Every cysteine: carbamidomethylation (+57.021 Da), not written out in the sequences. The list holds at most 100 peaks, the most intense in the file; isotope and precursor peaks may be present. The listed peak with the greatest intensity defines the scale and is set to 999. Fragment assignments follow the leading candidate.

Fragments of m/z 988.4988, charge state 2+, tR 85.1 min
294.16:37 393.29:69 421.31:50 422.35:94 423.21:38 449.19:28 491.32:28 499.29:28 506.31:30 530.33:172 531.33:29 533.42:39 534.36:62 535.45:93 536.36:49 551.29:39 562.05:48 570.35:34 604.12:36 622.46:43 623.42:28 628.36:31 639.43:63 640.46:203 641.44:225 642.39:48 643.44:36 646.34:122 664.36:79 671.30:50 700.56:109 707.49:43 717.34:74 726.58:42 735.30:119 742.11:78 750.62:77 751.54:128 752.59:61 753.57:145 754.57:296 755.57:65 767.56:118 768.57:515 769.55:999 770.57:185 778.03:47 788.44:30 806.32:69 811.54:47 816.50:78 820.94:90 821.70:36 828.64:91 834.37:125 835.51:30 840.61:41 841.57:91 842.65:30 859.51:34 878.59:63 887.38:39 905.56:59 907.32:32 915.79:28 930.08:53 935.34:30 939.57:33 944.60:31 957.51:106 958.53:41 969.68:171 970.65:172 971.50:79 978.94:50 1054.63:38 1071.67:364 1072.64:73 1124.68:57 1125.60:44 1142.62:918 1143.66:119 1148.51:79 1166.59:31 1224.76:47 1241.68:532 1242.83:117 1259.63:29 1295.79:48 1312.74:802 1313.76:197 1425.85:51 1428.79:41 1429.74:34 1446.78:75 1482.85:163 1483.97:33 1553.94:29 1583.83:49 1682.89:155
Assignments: 294.16 (y2 +FK) | 393.29 (y3 +V) | 530.33 (y4 +H) | 643.44 (y5 +I) | 700.56 (y6 +G) | 828.64 (y7 +Q) | 957.51 (y8 +E) | 1071.67 (y9 +N) | 1142.62 (y10 +A) | 1241.68 (y11 +V) | 1312.74 (y12 +A) | 1425.85 (y13 +I) | 1482.85 (y14 +G) | 1553.94 (y15 +A) | 820.94 (y16^2+ +S) | 878.59 (y17^2+ +D) | 423.21 (b4) | 551.29 (b6 +AG) | 664.36 (b7 +I) | 735.30 (b8 +A) | 834.37 (b9 +V) | 905.56 (b10 +A) | 1148.51 (b12 +NE) | 1446.78 (b15 +QGI) | 1583.83 (b16 +H) | 1682.89 (b17 +V) | 811.54 (y7-17) | 939.57 (y8-18) | 1054.63 (y9-17) | 1124.68 (y10-18) | 1224.76 (y11-17) | 1295.79 (y12-17) | 768.57 (y15-18^2+) | 646.34 (b7-18) | 717.34 (b8-18) | 816.50 (b9-18) | 887.38 (b10-18) | 1259.63 (b13-17) | 1428.79 (b15-18) | 531.33 (y4 13C) | 835.51 (b9 13C) | 958.53 (y8 13C) | 1072.64 (y9 13C) | 1143.66 (y10 13C) | 1242.83 (y11 13C) | 1313.76 (y12 13C) | 1483.97 (y14 13C)
Match: GYDSAGIAVANEQGIHVFK
Match probability: 0.99
Modified residues: none | Elemental formula: C88H134N24O28 | Calculated mass: 1974.9799 Da | Backbone bonds with an ion: 16 of 18 | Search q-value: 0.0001 | Protein: Glutamine--fructose-6-phosphate aminotransferase [isomerizing] (glmS, P0CI73) | Location: 28-46 | Residues the ladder does not order: G1-Y2, F18-K19

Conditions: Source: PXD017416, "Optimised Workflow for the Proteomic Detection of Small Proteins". The sample was taken from Bacillus subtilis subsp. subtilis str. 168. The sample: strain: 168 trp+; material: cells; extract: trypsin digest; method: LTQ Orbitrap Elite, CID. For digestion, trypsin was used. Fragmentation method: CID. Fragments were measured at unit resolution, so match them within 0.5 m/z.